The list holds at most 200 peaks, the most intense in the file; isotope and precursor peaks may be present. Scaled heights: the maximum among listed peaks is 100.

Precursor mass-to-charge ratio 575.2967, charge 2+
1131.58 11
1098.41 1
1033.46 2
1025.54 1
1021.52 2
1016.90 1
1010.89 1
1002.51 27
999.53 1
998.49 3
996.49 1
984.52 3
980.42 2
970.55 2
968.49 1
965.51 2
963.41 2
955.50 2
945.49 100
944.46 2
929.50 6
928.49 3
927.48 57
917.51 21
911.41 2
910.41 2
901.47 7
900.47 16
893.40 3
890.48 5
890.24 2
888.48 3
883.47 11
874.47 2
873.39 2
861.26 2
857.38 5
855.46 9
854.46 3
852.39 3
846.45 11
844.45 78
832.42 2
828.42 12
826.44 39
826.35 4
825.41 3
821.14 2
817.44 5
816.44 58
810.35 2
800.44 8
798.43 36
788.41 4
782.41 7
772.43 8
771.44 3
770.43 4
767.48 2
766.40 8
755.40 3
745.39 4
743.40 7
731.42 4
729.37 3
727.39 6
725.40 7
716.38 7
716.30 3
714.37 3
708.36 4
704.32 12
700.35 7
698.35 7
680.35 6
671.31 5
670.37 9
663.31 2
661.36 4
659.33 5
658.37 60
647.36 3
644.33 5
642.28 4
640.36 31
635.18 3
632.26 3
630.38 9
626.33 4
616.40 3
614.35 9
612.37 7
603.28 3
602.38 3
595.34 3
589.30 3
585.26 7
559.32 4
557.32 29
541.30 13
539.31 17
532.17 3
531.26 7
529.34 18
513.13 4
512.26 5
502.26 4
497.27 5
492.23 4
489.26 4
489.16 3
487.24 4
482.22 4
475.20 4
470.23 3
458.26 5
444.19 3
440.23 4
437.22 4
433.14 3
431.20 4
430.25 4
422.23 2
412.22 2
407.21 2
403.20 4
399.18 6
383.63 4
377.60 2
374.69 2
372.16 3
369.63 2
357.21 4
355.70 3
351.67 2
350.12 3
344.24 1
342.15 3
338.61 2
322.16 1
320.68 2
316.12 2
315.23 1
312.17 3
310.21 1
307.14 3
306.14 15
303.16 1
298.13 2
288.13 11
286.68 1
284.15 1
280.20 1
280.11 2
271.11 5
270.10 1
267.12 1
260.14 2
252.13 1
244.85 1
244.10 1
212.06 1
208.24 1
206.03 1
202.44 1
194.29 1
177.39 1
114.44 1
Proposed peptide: KLDTVTWTW
Posterior probability: 99%
Could also be: none
Modifications: none | Formula: C55H80N12O15 | Calculated mass: 1148.5866 Da | Bonds covered: 6 of 8 | Source protein: Lysophosphatidylcholine acyltransferase 2 (LPCAT2, Q7L5N7) | Location: 253-261 | Precursor neutral mass: 1148.579 Da
Ion assignments: 288.13 = y2-H2O; 306.14 = y2; 307.14 = y2 M+1; 320.68 = b6-H2O^2; 357.21 = b3; 458.26 = b4; 529.34 = a5; 539.31 = b5-H2O; 557.32 = b5; 630.38 = a6; 640.36 = b6-H2O; 658.37 = b6; 816.44 = a7; 817.44 = a7 M+1; 826.44 = b7-H2O; 844.45 = b7; 917.51 = a8; 927.48 = b8-H2O; 928.49 = b8-H2O M+1; 945.49 = b8

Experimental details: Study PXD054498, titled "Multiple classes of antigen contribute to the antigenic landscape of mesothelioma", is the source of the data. Species sampled: Homo sapiens. Sample conditions: material: pleural effusion cells; clinical group: epithelioid malignant pleural mesothelioma; extract: HLA class I peptides (W6/32 immunoprecipitation). No protease digestion was performed before the peptides were measured. Acquisition was done on Bruker Daltonics timsTOF series.